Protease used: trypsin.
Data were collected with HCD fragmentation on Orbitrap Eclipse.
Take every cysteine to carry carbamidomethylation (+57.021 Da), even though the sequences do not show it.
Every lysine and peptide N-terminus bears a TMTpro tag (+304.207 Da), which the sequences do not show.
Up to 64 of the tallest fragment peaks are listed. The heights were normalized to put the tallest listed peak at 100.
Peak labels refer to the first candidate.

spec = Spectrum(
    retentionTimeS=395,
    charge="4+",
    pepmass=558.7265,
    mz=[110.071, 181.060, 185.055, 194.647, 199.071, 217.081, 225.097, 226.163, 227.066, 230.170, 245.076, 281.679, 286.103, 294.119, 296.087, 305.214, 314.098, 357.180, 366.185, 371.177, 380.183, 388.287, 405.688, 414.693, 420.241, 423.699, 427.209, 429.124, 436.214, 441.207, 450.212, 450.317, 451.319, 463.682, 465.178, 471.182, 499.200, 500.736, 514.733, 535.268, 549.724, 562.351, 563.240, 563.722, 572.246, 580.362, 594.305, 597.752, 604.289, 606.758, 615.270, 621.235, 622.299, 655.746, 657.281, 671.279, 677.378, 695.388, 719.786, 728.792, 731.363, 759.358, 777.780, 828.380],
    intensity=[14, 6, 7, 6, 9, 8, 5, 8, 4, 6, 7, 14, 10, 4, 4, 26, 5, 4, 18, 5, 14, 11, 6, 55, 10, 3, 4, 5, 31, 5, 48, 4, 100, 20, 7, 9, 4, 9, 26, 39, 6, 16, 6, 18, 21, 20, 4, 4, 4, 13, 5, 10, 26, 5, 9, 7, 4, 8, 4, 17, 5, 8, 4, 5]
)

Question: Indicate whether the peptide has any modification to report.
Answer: Yes. Modification entry: phosphorylation on S5 and phosphorylation on S9.

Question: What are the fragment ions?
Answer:
y1 +K: 451.319
y1++: 226.163
y2 +E: 580.362
y3 +D: 695.388
b1 +D: 420.241
b2 +D: 535.268
b3 +S: 622.299
b4 +H: 759.358
b4++: 380.183
b5++ +S[+79.9663]: 463.682
b6++ +A: 499.200
b7++ +E: 563.722
b8++ +D: 621.235
y2-H2O: 562.351
y2-H2O++: 281.679
y3-H2O: 677.378
b3-H2O: 604.289
b4-H2O++: 371.177
b5-H3PO4: 828.380
b5-H3PO4++: 414.693
b6-H3PO4++: 450.212
b7-H3PO4++: 514.733
b8-H3PO4++: 572.246
b9-H3PO4++: 655.746
b11-H3PO4++: 777.780
a3: 594.305
a4: 731.363
internal ED-CO: 217.081
internal SH: 225.097
internal ED-H2O: 227.066
internal ED: 245.076
immonium H: 110.071
intact tag: 305.214

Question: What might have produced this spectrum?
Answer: {"DDSHS[+79.9663]AEDS[+79.9663]EDEK": "secure"}

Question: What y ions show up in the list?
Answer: y1, y2 and y3.

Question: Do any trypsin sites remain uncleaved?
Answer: None.